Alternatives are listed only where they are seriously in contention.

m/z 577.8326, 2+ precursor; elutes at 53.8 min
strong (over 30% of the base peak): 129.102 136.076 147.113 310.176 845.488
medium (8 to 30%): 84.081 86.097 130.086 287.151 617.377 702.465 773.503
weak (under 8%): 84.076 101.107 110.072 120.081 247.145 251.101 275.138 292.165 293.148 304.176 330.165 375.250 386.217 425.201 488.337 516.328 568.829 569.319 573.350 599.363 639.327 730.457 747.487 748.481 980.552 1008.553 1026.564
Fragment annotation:
- immonium K-17, 84.081
- immonium L/I, 86.097
- immonium K, 101.107
- immonium F, 120.081
- y1-18, 129.102
- y1-17, 130.086
- immonium Y, 136.076
- y1, 147.113
- b2-17, 287.151
- y2-18, 292.165
- y2-17, 293.148
- b2, 304.176
- y2, 310.176
- int(TID), 330.165
- a3, 375.250
- b3-17, 386.217
- y3, 425.201
- a4, 488.337
- b4, 516.328
- precursor-18^2, 568.829
- precursor-17^2, 569.319
- b5-18, 599.363
- b5, 617.377
- y5, 639.327
- a6, 702.465
- b6, 730.457
- b7, 845.488
- a8, 980.552
- b8, 1008.553
Match: FRVLTIDYK, confident
Modified residues: none | Calculated monoisotopic mass: 1153.6495 Da | Mass error: +1.0 ppm | Matched intensity: 95% | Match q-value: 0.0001 | Order not fixed by the main ion series: F1-R2, V3-L4

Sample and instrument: The biological source of the sample is Dreissena polymorpha. Enzyme: trypsin. Spectra were acquired on Q Exactive HF.